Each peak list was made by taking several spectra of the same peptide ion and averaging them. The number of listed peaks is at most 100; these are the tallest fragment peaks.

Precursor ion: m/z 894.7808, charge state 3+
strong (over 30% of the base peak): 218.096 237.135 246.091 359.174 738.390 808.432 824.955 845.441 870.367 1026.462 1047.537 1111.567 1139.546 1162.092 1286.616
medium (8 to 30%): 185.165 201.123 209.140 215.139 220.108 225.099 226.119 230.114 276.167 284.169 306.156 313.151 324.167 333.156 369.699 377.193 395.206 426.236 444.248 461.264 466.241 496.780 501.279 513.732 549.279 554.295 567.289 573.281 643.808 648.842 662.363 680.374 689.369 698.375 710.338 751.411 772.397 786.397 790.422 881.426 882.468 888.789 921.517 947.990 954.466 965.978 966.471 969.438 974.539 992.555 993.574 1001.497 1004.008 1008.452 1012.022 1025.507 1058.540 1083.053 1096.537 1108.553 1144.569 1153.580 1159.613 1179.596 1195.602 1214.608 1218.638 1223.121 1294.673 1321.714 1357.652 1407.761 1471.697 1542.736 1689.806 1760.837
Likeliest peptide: VHSAATIAGIAFAN[+0.9840]AFLGVC[+57.0215]HSMAHK, high
Theoretical neutral mass: 2681.3206 Da; Bond coverage: 19 of 25; From protein: Bifunctional aldehyde-alcohol dehydrogenase AdhE (adhE, P0A9Q7); Protein positions: 703-728; Order not fixed by the main ion series: V1-H2, F12-N14, S22-A24, H25-K26
Peak assignments:
m/z 284.17: y(2)
m/z 573.28: y(5)
m/z 710.34: y(6)
m/z 870.37: y(7)
m/z 969.44: y(8)
m/z 1026.46: y(9)
m/z 513.73: y(9)++
m/z 1139.55: y(10)
m/z 1286.62: y(11)
m/z 643.81: y(11)++
m/z 1357.65: y(12)
m/z 966.47: y(18)++
m/z 1144.57: y(22)++
m/z 237.14: b(2)
m/z 324.17: b(3)
m/z 395.21: b(4)
m/z 466.24: b(5)
m/z 567.29: b(6)
m/z 680.37: b(7)
m/z 751.41: b(8)
m/z 808.43: b(9)
m/z 921.52: b(10)
m/z 461.26: b(10)++
m/z 992.56: b(11)
m/z 496.78: b(11)++
m/z 772.40: b(16)++
m/z 1008.45: y(9)-H2O
m/z 1214.61: y(24)-H2O++
m/z 306.16: b(3)-H2O
m/z 377.19: b(4)-H2O
m/z 549.28: b(6)-H2O
m/z 662.36: b(7)-H2O
m/z 790.42: b(9)-H2O
m/z 974.54: b(11)-H2O
m/z 209.14: a(2)
m/z 215.14: TI internal
m/z 225.10: HS internal
m/z 230.11: SAA internal
m/z 993.57: b(11) iso1

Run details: The analysed material came from Escherichia coli. Fragmentation was done with HCD.